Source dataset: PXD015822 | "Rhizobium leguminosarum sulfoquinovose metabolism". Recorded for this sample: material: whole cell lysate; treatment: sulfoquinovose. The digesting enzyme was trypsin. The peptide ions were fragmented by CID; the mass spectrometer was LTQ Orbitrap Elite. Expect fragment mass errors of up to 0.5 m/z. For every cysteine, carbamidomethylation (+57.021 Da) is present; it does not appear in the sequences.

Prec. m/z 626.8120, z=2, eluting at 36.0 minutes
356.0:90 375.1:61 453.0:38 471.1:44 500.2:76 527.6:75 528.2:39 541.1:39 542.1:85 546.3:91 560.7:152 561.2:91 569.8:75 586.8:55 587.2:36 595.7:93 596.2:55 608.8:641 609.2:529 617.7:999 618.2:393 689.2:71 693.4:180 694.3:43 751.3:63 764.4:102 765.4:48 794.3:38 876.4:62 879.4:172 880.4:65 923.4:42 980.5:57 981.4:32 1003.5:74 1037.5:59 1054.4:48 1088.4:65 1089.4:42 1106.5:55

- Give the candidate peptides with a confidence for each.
  1. GGTGTDAFNTAIK	99%

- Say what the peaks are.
    356.0 b5-H2O
  471.1 b6-H2O
  546.3 y5
  560.7 y11-H2O++
  569.8 y11++
  617.7 precursor-H2O++
  693.4 y6
  694.3 y6 13C
  764.4 y7
  765.4 y7 13C
  879.4 y8
  880.4 y8 13C
  980.5 y9
  981.4 y9 13C
  1037.5 y10
  1106.5 b12

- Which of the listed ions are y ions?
  y5, y6, y7, y8, y9, y10 and y11.